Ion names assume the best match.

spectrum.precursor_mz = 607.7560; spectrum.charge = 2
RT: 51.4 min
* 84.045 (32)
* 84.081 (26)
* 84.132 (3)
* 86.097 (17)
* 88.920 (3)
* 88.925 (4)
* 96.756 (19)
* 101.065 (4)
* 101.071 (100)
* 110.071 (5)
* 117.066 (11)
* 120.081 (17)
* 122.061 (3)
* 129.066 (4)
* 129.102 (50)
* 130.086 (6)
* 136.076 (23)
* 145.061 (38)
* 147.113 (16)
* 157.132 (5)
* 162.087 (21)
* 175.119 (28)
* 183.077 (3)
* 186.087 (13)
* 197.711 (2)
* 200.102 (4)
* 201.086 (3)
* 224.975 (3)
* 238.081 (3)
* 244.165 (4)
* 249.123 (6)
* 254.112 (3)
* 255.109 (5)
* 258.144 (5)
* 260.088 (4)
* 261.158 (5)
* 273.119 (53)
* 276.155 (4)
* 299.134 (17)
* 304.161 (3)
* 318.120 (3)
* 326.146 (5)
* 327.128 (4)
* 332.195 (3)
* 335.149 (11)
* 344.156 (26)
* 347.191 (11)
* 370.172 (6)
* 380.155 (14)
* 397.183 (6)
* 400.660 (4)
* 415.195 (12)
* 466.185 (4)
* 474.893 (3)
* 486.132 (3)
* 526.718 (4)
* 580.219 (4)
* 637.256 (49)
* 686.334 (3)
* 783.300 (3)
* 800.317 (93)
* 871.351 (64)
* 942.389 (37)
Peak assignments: 175.12: y1 +R | 335.15: y2 +C(cam) | 466.19: y3 +M | 637.26: y5 +GN | 800.32: y6 +Y | 400.66: y6^2 | 871.35: y7 +A | 942.39: y8 +A | 145.06: b2 +SG | 273.12: b3 +Q | 344.16: b4 +A | 415.20: b5 +A | 318.12: y2-NH3 | 783.30: y6-NH3 | 255.11: b3-H2O | 326.15: b4-H2O | 327.13: b4-NH3 | 397.18: b5-H2O | 117.07: a2 | 186.09: internal GQ | 200.10: internal QA | 84.05: immonium Q-NH3 | 101.07: immonium Q | 136.08: immonium Y
Likeliest peptide: SGQAAYGNMC(cam)R
Conf.: 99%
Other contenders: -
Modified residues: carbamidomethylation on C10; Precursor mass error: +0.5 ppm; Bond coverage: 8 of 10; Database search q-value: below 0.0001

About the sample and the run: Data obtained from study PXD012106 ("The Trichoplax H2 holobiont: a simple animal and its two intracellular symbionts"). Biological source: Trichoplax sp. H2. Conditions of this sample: material: whole animals. Enzyme used for proteolysis: trypsin. Acquired on Q Exactive with HCD.